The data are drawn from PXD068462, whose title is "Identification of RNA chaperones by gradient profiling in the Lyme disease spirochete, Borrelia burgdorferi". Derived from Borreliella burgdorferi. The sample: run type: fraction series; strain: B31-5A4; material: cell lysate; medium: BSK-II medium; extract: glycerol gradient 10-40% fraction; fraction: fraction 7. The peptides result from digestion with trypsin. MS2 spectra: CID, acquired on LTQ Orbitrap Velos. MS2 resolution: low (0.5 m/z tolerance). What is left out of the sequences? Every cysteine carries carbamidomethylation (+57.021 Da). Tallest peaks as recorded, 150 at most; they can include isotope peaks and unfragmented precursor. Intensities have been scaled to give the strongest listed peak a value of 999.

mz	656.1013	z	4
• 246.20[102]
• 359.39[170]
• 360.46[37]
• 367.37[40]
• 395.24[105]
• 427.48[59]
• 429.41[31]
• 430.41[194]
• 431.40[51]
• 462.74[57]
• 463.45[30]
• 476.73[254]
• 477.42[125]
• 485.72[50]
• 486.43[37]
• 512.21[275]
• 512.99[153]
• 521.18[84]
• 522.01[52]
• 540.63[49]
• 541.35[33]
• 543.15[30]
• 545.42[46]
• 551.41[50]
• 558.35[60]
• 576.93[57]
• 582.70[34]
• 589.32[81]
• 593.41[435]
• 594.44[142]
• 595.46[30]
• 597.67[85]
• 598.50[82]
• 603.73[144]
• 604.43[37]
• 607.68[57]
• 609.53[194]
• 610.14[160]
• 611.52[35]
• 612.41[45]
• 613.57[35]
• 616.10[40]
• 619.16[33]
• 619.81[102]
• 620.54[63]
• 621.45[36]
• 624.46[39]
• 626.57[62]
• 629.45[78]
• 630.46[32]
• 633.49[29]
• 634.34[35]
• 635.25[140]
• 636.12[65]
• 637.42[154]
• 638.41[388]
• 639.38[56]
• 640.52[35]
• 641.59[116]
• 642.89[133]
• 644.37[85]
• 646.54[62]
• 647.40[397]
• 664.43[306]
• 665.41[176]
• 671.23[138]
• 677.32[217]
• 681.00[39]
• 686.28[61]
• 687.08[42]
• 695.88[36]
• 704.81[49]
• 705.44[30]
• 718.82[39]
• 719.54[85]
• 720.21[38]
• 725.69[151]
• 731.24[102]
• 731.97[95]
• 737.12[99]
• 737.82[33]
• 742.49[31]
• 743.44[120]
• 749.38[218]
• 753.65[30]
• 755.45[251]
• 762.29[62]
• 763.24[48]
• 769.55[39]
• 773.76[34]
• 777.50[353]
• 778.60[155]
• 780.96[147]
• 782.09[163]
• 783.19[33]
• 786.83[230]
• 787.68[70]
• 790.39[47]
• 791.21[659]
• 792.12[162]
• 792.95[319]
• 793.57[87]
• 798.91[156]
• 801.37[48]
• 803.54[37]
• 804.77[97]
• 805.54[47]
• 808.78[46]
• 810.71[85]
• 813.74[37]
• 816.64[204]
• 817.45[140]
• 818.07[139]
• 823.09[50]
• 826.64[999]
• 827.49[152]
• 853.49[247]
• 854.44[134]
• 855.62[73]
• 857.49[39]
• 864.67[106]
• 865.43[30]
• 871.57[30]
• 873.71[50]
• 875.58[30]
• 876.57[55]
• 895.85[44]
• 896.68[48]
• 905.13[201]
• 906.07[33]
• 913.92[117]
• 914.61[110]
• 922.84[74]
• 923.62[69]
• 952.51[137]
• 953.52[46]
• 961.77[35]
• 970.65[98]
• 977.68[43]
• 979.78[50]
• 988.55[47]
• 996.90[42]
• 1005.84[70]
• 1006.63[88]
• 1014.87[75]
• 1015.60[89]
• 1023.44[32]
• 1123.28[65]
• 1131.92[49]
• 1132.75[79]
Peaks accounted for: 246.20 -> y2, 359.39 -> y3, 430.41 -> y4, 593.41 -> y5, 664.43 -> y6, 777.50 -> y7, 876.57 -> y8, 977.68 -> y9, 791.21 -> y16^2, 826.64 -> y17^2, 541.35 -> b5, 871.57 -> b8, 647.40 -> y6-NH3, 395.24 -> b4-H2O, 624.46 -> b6-H2O, 853.49 -> b8-H2O, 864.67 -> b18-H2O^2, 737.12 -> b15^2 or y22^3, 970.65 -> b9 or b20-H2O^2, 360.46 -> y3 M+1, 431.40 -> y4 M+1, 594.44 -> y5 M+1, 665.41 -> y6 M+1, 778.60 -> y7 M+1
Peptide candidates:
1. EVAIKTNDVAGDGTTTATVLAYAIAR [very strong, 99%]
Molecular formula: C113H189N31O40
Precursor error: +2.0 ppm
Bonds covered: 12 of 25
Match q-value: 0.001
Protein: Chaperonin GroEL (groEL, P0C923)
Taxon: Borreliella burgdorferi
Measured neutral mass: 2620.376 Da
Residues whose order the peaks leave open: E1-K5, T6-D8, G11-A17, A25-R26